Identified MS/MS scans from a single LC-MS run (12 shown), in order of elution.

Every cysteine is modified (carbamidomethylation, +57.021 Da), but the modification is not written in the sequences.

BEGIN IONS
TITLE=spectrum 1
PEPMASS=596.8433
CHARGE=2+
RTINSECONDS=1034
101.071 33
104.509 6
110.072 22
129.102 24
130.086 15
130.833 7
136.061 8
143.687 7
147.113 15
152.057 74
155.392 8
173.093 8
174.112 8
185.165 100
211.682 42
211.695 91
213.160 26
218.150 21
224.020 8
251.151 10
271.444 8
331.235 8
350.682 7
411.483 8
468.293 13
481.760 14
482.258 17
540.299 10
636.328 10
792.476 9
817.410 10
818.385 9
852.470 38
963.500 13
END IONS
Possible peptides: {"IVQGAQQHLAK": 0.99}
Modified residues: none; Chemical formula: C52H89N17O15
Ion assignments: 101.071 (Imm-Q); 110.072 (Imm-H); 129.102 (y1-H2O+); 130.086 (y1-NH3+); 147.113 (y1+); 185.165 (a2+); 213.160 (b2+); 218.150 (y2+); 251.151 (HL internal); 331.235 (y3+); 468.293 (y4+); 482.258 (y9-NH3++); 540.299 (y10++); 852.470 (y8+); 963.500 (y9-NH3+)

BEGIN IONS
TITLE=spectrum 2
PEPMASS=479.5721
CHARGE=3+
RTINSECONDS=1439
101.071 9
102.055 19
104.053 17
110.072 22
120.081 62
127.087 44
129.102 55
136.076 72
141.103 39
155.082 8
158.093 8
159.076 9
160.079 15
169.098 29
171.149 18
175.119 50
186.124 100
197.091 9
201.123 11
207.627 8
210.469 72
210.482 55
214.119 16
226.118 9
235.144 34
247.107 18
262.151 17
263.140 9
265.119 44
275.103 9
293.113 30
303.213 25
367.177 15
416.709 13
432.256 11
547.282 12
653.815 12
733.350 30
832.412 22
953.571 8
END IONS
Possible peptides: {"NVEYVVGEDEKR": 0.99}
Modified residues: none; Chemical formula: C61H97N17O23
Ion assignments: 102.055 (Imm-E); 136.076 (Imm-Y); 158.093 (y1-NH3+); 175.119 (y1+); 186.124 (a2+); 197.091 (b2-NH3+); 207.627 (y3-H2O++); 214.119 (b2+); 303.213 (y2+); 367.177 (y6++); 416.709 (y7++); 432.256 (y3+); 547.282 (y4+); 733.350 (y6+); 832.412 (y7+)

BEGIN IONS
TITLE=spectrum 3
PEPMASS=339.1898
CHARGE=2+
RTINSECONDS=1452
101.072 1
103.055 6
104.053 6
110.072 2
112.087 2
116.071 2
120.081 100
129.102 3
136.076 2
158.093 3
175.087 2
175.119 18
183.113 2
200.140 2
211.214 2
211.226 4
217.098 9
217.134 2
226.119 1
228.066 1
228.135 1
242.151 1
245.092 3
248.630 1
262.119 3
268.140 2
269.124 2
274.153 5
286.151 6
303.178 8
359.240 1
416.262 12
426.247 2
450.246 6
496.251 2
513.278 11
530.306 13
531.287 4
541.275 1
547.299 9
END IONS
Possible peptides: {"FGGGALR": 0.85}
Modified residues: none; Chemical formula: C30H48N10O8; Species: Macrostomum lignano
Ion assignments: 112.087 (Imm-R-NH3); 120.081 (Imm-F); 158.093 (y1-NH3+); 175.119 (y1+); 242.151 (GAL internal); 262.119 (b3+); 359.240 (y3+); 416.262 (y4+); 513.278 (y6-NH3+); 530.306 (y6+)

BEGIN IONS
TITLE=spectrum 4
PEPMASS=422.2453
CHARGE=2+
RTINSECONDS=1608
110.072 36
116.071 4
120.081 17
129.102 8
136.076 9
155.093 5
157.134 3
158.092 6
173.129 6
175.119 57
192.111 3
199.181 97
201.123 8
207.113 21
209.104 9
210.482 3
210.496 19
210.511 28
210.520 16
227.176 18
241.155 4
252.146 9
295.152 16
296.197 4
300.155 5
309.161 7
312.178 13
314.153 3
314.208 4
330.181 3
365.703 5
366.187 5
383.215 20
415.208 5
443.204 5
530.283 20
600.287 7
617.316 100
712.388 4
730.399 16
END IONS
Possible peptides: {"LLSFAHR": 0.99}
Modified residues: none; Chemical formula: C39H62N12O9; Species: Macrostomum lignano
Ion assignments: 110.072 (Imm-H); 120.081 (Imm-F); 158.092 (y1-NH3+); 173.129 (LS-CO internal); 175.119 (y1+); 199.181 (a2+); 201.123 (LS internal); 209.104 (AH internal); 227.176 (b2+); 295.152 (y2-NH3+); 296.197 (b3-H2O+); 300.155 (y5-H2O++); 309.161 (y5++); 312.178 (y2+); 314.208 (b3+); 365.703 (y6++); 366.187 (y3-NH3+); 383.215 (y3+); 443.204 (SFAH internal); 530.283 (y4+); 600.287 (y5-NH3+); 617.316 (y5+); 712.388 (y6-H2O+); 730.399 (y6+)

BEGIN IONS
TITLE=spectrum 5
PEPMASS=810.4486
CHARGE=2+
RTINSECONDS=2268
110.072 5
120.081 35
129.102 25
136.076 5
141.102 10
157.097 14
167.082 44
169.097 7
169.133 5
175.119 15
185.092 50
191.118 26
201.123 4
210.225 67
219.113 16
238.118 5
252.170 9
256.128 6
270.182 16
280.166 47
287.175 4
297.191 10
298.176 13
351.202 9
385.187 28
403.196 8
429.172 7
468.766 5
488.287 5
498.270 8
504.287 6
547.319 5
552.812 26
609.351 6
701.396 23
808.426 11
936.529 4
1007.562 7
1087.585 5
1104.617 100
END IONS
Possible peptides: {"FAPSIPAKNFSALTR": 0.99}
Modified residues: none; Chemical formula: C75H118N20O20
Ion assignments: 120.081 (Imm-F); 141.102 (AP-CO internal); 157.097 (PS-CO internal); 167.082 (PS-H2O internal); 169.097 (AP internal); 175.119 (y1+); 185.092 (PS internal); 191.118 (a2+); 201.123 (SI internal); 219.113 (b2+); 238.118 (APS-H2O internal); 256.128 (APS internal); 280.166 (PSI-H2O internal); 297.191 (PAK internal); 298.176 (PSI internal); 385.187 (b4-H2O+); 403.196 (b4+); 468.766 (y8++); 498.270 (b5-H2O+); 504.287 (y9++); 547.319 (y5+); 552.812 (y10++); 609.351 (y11++); 701.396 (y13++); 808.426 (y7+); 936.529 (y8+); 1007.562 (y9+); 1087.585 (y10-NH3+); 1104.617 (y10+)

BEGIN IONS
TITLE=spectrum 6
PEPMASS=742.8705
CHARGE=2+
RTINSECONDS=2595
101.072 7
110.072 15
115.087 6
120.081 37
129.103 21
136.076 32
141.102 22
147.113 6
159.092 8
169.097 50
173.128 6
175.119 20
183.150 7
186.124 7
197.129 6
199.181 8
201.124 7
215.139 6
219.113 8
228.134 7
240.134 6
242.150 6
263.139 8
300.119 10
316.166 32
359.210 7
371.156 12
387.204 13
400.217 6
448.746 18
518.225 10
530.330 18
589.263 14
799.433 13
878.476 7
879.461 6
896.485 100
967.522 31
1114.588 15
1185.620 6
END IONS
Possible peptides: {"SDPAFAPPGDLLER": 0.99}
Modified residues: none; Chemical formula: C66H101N17O22
Ion assignments: 120.081 (Imm-F); 141.102 (PA-CO internal); 169.097 (PA internal); 175.119 (y1+); 219.113 (AF internal); 300.119 (b3+); 316.166 (PAF internal); 371.156 (b4+); 387.204 (PAFA internal); 400.217 (y7++); 448.746 (y8++); 518.225 (b5+); 530.330 (y4+); 589.263 (b6+); 799.433 (y7+); 878.476 (y8-H2O+); 879.461 (y8-NH3+); 896.485 (y8+); 967.522 (y9+); 1114.588 (y10+); 1185.620 (y11+)

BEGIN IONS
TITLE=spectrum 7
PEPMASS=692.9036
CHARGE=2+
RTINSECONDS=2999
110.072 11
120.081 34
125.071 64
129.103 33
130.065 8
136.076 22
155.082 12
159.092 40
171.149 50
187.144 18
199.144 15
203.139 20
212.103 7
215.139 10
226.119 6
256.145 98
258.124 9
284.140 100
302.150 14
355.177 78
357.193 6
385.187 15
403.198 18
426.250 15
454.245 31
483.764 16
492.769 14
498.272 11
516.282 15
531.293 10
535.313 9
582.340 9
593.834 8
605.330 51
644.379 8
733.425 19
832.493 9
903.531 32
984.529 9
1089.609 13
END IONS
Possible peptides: {"VVPWAVKPGFTIA": 0.99}
Modified residues: none; Chemical formula: C69H105N15O15
Ion assignments: 120.081 (Imm-F); 159.092 (Imm-W); 171.149 (a2+); 199.144 (b2+); 203.139 (y2+); 302.150 (PGF internal); 355.177 (PWA internal); 357.193 (WAV internal); 403.198 (PGFT internal); 454.245 (VPWA internal); 516.282 (PGFTI internal); 582.340 (PWAVK internal); 593.834 (y11++); 605.330 (y6+); 733.425 (y7+); 832.493 (y8+); 903.531 (y9+); 1089.609 (y10+)

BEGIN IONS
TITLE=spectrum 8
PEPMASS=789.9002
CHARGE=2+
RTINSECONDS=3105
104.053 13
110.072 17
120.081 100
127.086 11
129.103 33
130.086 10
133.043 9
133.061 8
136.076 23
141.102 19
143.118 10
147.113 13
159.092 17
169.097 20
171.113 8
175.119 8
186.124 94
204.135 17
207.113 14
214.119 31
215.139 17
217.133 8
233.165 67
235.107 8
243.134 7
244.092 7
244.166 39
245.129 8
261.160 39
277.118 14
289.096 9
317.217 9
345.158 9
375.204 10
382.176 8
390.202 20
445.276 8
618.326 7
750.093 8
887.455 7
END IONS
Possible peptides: {"NVMSFLNEAQQLGK": 0.99}
Modified residues: none; Chemical formula: C68H111N19O22S
Ion assignments: 104.053 (Imm-M); 120.081 (Imm-F); 129.103 (y1-H2O+); 130.086 (y1-NH3+); 147.113 (y1+); 186.124 (a2+); 204.135 (y2+); 214.119 (b2+); 317.217 (y3+); 345.158 (b3+); 375.204 (FLN internal); 445.276 (y4+); 887.455 (y8+)

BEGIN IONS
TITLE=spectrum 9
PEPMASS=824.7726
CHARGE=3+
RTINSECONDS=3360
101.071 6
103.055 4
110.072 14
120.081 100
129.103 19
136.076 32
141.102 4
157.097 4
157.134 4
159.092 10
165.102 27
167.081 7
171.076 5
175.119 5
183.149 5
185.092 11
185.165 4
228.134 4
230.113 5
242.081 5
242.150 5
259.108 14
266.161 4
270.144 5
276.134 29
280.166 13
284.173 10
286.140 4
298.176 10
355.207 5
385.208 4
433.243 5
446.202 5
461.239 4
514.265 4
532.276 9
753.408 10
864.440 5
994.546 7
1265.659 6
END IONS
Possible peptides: {"FQTSVPSIYAIGDVIQGPMLAHK": 0.90}
Modified residues: none; Chemical formula: C113H178N28O32S
Ion assignments: 101.071 (Imm-Q); 110.072 (Imm-H); 120.081 (Imm-F); 129.103 (y1-H2O+); 136.076 (Imm-Y); 157.097 (PS-CO internal); 167.081 (PS-H2O internal); 185.092 (PS internal); 230.113 (QT internal); 242.150 (IQ internal); 259.108 (b2-NH3+); 266.161 (y2-H2O+); 276.134 (b2+); 280.166 (PSI-H2O internal); 284.173 (y2+); 286.140 (IGD internal); 298.176 (PSI internal); 355.207 (y3+); 385.208 (TSVP internal); 446.202 (b4-H2O+); 461.239 (PSIY internal); 532.276 (PSIYA internal); 753.408 (y7+); 864.440 (y8-NH3+); 994.546 (y9+); 1265.659 (y12+)

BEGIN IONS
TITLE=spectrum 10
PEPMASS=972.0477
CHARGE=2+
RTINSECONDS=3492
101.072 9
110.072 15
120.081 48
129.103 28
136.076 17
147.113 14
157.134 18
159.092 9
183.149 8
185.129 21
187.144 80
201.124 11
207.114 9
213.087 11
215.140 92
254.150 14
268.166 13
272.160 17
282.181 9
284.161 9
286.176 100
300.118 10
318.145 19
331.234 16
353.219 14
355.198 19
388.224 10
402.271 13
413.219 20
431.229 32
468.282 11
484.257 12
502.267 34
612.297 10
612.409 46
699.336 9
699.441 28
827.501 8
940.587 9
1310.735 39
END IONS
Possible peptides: {"TLALSFPDSALQSPLAALK": 0.99}
Modified residues: none; Chemical formula: C89H147N21O27
Ion assignments: 101.072 (Imm-Q); 120.081 (Imm-F); 129.103 (y1-H2O+); 147.113 (y1+); 157.134 (LA-CO internal); 185.129 (LA internal); 187.144 (a2+); 201.124 (LS internal); 213.087 (PD internal); 215.140 (b2+); 254.150 (ALS-H2O internal); 268.166 (b3-H2O+); 272.160 (ALS internal); 282.181 (PLA internal); 286.176 (b3+); 300.118 (PDS internal); 331.234 (y3+); 353.219 (PLAA internal); 402.271 (y4+); 468.282 (b5-H2O+); 612.297 (PDSALQ internal); 612.409 (y6+); 699.441 (y7+); 827.501 (y8+); 940.587 (y9+); 1310.735 (y13+)

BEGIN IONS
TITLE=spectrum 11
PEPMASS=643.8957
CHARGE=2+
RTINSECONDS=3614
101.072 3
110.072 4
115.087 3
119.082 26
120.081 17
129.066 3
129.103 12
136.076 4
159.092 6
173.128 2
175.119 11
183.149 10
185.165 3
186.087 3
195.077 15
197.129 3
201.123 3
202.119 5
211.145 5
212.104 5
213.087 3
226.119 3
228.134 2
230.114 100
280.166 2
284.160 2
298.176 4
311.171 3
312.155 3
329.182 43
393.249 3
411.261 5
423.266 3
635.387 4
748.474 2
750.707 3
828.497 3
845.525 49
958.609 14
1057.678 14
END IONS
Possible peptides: {"TQVLPISLIFR": 0.99}
Modified residues: none; Chemical formula: C61H103N15O15
Ion assignments: 101.072 (Imm-Q); 120.081 (Imm-F); 173.128 (IS-CO internal); 175.119 (y1+); 183.149 (LP-CO internal); 201.123 (IS internal); 202.119 (a2+); 211.145 (LP internal); 212.104 (b2-H2O+); 213.087 (b2-NH3+); 228.134 (QV internal); 230.114 (b2+); 280.166 (PIS-H2O internal); 298.176 (PIS internal); 311.171 (b3-H2O+); 312.155 (b3-NH3+); 329.182 (b3+); 411.261 (LPIS internal); 423.266 (y7++); 635.387 (y5+); 748.474 (y6+); 828.497 (y7-NH3+); 845.525 (y7+); 958.609 (y8+); 1057.678 (y9+)

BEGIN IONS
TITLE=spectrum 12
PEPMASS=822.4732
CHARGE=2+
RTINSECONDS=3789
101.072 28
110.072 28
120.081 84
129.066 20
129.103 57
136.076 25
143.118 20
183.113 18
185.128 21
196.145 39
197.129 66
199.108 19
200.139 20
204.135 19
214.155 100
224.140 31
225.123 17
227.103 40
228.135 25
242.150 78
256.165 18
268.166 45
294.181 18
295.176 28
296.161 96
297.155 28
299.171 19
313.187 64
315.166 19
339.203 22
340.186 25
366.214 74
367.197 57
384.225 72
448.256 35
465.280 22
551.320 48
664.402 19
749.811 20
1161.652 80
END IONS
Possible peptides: {"QLAAVPELSALGSLFK": 0.90}
Modified residues: none; Chemical formula: C76H126N18O22
Ion assignments: 101.072 (a1+); 120.081 (Imm-F); 129.103 (y1-H2O+); 185.128 (LA internal); 197.129 (VP internal); 199.108 (PE-CO internal); 214.155 (a2+); 224.140 (b2-H2O+); 225.123 (b2-NH3+); 227.103 (PE internal); 242.150 (b2+); 256.165 (LAA internal); 268.166 (AVP internal); 294.181 (y2+); 295.176 (b3-H2O+); 296.161 (b3-NH3+); 313.187 (b3+); 339.203 (AAVP internal); 340.186 (PEL internal); 366.214 (b4-H2O+); 367.197 (b4-NH3+); 384.225 (b4+); 465.280 (b5-H2O+); 551.320 (y5+); 664.402 (y6+); 1161.652 (y11+)

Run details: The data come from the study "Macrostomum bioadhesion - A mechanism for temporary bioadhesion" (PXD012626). This sample is of Macrostomum lignano origin. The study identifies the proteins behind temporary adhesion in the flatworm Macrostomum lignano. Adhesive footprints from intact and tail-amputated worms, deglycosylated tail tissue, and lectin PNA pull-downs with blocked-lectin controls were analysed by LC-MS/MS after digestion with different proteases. Sample details: strain: DV1. Protease for the digest: trypsin. Acquisition details: instrument Q Exactive, fragmentation HCD.